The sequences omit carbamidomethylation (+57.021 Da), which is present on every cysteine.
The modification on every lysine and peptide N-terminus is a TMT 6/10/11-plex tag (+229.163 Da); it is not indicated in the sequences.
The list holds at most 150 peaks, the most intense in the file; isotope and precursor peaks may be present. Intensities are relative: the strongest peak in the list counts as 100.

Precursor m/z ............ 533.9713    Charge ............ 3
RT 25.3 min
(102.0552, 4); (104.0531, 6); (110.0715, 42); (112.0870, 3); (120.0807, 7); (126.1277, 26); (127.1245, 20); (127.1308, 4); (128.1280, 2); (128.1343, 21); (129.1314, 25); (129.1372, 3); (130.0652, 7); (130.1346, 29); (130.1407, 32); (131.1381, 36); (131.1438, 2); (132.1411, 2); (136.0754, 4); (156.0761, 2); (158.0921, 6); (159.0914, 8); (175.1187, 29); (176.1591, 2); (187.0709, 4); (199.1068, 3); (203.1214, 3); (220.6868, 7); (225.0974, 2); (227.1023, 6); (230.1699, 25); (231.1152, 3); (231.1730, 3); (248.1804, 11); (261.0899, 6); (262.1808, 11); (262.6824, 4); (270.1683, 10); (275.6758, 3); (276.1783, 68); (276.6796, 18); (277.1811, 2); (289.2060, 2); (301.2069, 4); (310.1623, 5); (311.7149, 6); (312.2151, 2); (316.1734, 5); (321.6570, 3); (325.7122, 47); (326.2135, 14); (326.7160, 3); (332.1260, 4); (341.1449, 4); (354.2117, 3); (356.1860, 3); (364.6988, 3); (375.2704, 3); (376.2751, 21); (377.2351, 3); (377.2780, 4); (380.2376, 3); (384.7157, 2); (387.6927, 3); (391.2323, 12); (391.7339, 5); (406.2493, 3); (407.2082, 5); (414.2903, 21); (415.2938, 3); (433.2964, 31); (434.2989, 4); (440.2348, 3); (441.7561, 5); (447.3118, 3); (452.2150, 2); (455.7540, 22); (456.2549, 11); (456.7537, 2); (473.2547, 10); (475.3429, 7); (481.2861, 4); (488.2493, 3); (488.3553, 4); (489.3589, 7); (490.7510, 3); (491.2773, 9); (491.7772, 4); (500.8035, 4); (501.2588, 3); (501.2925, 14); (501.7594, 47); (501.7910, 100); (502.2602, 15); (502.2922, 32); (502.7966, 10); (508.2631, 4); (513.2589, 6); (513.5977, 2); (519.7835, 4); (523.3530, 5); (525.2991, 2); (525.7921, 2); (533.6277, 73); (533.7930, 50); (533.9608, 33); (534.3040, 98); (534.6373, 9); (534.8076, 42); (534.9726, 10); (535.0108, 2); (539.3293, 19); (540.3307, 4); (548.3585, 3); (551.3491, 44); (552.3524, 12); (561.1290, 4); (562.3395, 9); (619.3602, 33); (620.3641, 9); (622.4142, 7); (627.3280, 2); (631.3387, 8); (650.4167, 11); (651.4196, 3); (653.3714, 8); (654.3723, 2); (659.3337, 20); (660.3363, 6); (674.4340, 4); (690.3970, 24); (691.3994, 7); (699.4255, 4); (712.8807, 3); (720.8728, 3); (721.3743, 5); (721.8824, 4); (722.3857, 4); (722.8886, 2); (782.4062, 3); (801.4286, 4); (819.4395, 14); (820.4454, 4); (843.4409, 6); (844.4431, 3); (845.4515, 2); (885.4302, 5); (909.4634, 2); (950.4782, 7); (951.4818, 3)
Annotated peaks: 102.0552 (E immonium), 104.0531 (M immonium), 110.0715 (H immonium), 126.1277 (reporter ion), 127.1245 (reporter ion), 127.1308 (reporter ion), 128.1280 (reporter ion), 128.1343 (reporter ion), 129.1314 (reporter ion), 129.1372 (reporter ion), 130.1346 (reporter ion), 130.1407 (reporter ion), 131.1381 (reporter ion), 131.1438 (reporter ion), 132.1411 (reporter ion isotope), 187.0709 (internal GE), 203.1214 (internal VM-CO), 230.1699 (whole tag), 231.1152 (internal VM), 231.1730 (whole tag isotope), 261.0899 (internal ME), 276.1783 (b3++), 276.6796 (b3++ isotope), 277.1811 (b3++ 2nd isotope), 301.2069 (b1), 325.7122 (b4++), 326.2135 (b4++ isotope), 326.7160 (b4++ 2nd isotope), 332.1260 (internal MEA), 376.2751 (y1), 377.2780 (y1 isotope), 391.2323 (b5++), 391.7339 (b5++ isotope), 414.2903 (b2), 415.2938 (b2 isotope), 433.2964 (y2), 434.2989 (y2 isotope), 455.7540 (b6++), 456.2549 (b6++ isotope), 456.7537 (b6++ 2nd isotope), 491.2773 (b7++), 491.7772 (b7++ isotope), 519.7835 (b8++), 523.3530 (a3), 551.3491 (b3), 552.3524 (b3 isotope), 562.3395 (y3), 619.3602 (y4), 620.3641 (y4 isotope), 650.4167 (b4), 651.4196 (b4 isotope), 690.3970 (y5), 691.3994 (y5 isotope), 801.4286 (y6-H2O), 819.4395 (y6), 820.4454 (y6 isotope), 950.4782 (y7), 951.4818 (y7 isotope)
Candidates:
1. ALHVMEAGEGK (confident, 99%)
Elemental formula: C64[13C]8H120N16[15N]2O20S
Error: +4.0 ppm
Intensity explained: 46%
Protein: Mechanosensitive ion channel family protein (DQK91_15825, A0A6P1ZDD9)
Peptide ends: one end was not made by the enzyme
Order taken from the database: none

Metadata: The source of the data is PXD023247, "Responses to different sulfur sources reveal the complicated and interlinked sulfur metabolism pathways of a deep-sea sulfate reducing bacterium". Derived from Oceanidesulfovibrio marinus. Recorded for this sample: run type: fraction series; strain: CS1; material: cells. Protease used: trypsin. Measured on Q Exactive Plus (HCD).